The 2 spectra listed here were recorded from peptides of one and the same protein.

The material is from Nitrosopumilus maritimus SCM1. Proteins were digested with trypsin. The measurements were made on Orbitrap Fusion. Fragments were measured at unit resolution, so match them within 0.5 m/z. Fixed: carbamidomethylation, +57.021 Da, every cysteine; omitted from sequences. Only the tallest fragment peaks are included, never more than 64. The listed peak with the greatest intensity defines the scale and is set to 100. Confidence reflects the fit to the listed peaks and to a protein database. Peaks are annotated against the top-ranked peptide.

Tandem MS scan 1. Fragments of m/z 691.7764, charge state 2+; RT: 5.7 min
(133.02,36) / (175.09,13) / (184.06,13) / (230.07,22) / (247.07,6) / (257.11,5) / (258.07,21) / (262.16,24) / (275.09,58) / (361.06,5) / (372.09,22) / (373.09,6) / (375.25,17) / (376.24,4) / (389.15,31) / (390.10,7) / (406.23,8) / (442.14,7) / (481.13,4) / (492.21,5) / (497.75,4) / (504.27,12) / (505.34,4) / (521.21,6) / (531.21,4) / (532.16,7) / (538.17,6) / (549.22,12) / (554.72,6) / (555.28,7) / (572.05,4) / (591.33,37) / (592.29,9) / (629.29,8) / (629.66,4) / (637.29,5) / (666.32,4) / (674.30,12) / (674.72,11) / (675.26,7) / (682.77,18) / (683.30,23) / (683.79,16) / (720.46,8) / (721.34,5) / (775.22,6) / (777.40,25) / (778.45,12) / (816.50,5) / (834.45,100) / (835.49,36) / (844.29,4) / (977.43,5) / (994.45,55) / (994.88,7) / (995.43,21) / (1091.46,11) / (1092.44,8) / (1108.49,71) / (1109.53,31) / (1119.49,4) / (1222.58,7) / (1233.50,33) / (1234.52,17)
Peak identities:
175.09  y1
262.16  y2
375.25  y3
504.27  y4
591.33  y5
720.46  y6
777.40  y7
834.45  y8
994.45  y9
497.75  y9(2+)
1108.49  y10
554.72  y10(2+)
1222.58  y11
275.09  b2
389.15  b3
549.22  b4
816.50  y8-18
977.43  y9-17
1091.46  y10-17
257.11  b2-18
258.07  b2-17
372.09  b3-17
531.21  b4-18
532.16  b4-17
775.22  b7-17
133.02  a1
247.07  a2
361.06  a3
521.21  a4
682.77  prec-18(2+)
373.09  b3-17 isotope
376.24  y3 isotope
390.10  b3 isotope
505.34  y4 isotope
592.29  y5 isotope
778.45  y7 isotope
835.49  y8 isotope
1092.44  y10-17 isotope
1109.53  y10 isotope
Candidates:
  CNNCGGESELSR 99%

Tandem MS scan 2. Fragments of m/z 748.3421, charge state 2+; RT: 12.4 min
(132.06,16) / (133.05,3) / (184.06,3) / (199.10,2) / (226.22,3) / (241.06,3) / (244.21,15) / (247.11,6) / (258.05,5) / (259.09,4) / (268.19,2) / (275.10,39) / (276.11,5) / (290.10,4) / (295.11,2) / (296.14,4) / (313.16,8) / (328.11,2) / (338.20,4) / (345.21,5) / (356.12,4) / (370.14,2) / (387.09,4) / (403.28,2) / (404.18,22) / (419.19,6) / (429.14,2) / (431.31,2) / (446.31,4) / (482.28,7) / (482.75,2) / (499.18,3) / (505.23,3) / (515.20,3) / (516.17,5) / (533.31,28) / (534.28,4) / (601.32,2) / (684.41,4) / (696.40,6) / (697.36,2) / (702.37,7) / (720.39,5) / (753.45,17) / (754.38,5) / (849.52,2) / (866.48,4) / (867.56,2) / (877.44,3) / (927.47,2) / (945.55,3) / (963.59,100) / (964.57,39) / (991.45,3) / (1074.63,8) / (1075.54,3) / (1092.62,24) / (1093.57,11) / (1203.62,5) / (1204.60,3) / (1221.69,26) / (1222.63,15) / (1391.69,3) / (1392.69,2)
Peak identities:
244.21  y2
345.21  y3
446.31  y4
696.40  y6
753.45  y7
866.48  y8
963.59  y9
482.28  y9(2+)
1092.62  y10
1221.69  y11
275.10  b2
404.18  b3
226.22  y2-18
849.52  y8-17
1074.63  y10-18
1203.62  y11-18
258.05  b2-17
387.09  b3-17
515.20  b4-18
516.17  b4-17
247.11  a2
505.23  a4
533.31  y5 or b4
697.36  y6 isotope
754.38  y7 isotope
867.56  y8 isotope
964.57  y9 isotope
1093.57  y10 isotope
1222.63  y11 isotope
Candidates:
  NCEEPLGYSTTPK 99%

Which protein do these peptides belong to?
protein-synthesizing GTPase (Nmar_0072, A9A111).

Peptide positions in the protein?
NCEEPLGYSTTPK (72-84), CNNCGGESELSR (85-96).

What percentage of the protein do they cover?
Residue count: 25 covered of 420 total (6%).